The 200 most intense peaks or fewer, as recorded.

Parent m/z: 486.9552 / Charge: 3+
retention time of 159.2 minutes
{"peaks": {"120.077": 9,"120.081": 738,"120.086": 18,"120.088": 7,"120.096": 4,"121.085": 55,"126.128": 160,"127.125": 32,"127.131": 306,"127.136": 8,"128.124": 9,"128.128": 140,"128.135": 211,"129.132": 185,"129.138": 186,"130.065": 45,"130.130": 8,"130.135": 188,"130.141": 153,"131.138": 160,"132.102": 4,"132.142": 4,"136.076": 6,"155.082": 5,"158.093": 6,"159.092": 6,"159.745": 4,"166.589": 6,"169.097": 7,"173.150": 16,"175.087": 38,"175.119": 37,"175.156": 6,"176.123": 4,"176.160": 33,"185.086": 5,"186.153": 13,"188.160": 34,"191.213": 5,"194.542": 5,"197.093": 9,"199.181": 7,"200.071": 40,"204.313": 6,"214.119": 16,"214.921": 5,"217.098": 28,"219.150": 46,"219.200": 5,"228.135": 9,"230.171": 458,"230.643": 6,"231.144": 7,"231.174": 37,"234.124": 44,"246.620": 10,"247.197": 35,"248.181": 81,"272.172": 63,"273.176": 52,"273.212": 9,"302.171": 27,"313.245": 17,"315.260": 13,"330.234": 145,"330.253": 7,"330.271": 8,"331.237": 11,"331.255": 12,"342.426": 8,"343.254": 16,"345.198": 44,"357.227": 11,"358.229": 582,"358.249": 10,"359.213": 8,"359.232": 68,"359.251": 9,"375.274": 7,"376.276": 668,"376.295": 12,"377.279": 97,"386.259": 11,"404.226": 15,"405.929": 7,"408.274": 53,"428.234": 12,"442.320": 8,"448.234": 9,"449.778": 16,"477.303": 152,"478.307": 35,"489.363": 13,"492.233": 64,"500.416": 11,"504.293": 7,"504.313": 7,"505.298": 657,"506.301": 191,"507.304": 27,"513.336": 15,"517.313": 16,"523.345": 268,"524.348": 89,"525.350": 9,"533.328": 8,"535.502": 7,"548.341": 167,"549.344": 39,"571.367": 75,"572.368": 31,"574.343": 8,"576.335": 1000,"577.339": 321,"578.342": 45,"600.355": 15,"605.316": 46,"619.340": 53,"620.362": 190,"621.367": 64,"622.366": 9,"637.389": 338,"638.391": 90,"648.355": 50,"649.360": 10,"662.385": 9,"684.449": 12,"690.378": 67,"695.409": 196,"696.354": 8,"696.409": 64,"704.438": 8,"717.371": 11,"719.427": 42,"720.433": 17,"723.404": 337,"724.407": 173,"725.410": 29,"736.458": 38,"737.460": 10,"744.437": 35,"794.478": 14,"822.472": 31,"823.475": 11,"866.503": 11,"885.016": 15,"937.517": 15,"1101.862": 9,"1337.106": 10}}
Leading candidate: (tmt)-QFAFVNFK(tmt) - 0.99
Modifications: a TMT 6/10/11-plex tag on the N-terminus and a TMT 6/10/11-plex tag on K8 | Mass error: +0.1 ppm | Intensity explained: 84% | Bond coverage: 7 of 7 | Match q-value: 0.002 | Source protein: RNA-binding protein 7 (RBM7, Q9Y580) | Order taken from the database: none
Fragment assignments:
y1	376.276
y2	523.345
y3	637.389
y4	736.458
b1	358.229
b2	505.298
b3	576.335
b4	723.404
b5	822.472
y3-NH3	620.362
y4-NH3	719.427
y5-NH3	866.503
a1	330.234
a2	477.303
a3	548.341
a4	695.409
a5	794.478
internal-VN	214.119
immonium F	120.081
tag ion	230.171
tag reporter	126.128
tag reporter	127.125
tag reporter	127.131
tag reporter	127.136
tag reporter	128.124
tag reporter	128.128
tag reporter	128.135
tag reporter	129.132
tag reporter	129.138
tag reporter	130.130
tag reporter	130.135
tag reporter	130.141
tag reporter	131.138
tag reporter isotope	132.142
tag ion isotope	231.174
a1 isotope	331.237
b1 isotope	359.232
y1 isotope	377.279
a2 isotope	478.307
b2 isotope	506.301
b2 2nd isotope	507.304
y2 isotope	524.348
y2 2nd isotope	525.350
a3 isotope	549.344
b3 isotope	577.339
b3 2nd isotope	578.342
y3-NH3 isotope	621.367
y3-NH3 2nd isotope	622.366
y3 isotope	638.391
a4 isotope	696.409
y4-NH3 isotope	720.433
b4 isotope	724.407
b4 2nd isotope	725.410
y4 isotope	737.460
b5 isotope	823.475

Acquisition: Sampled organism(s): Homo sapiens. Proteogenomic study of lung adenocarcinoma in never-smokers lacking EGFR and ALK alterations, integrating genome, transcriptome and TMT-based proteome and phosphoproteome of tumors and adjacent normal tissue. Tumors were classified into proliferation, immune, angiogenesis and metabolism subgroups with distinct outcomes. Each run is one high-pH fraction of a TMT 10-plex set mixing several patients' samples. Protease used: trypsin. Peptides were fragmented with HCD and the spectra were recorded on Q Exactive.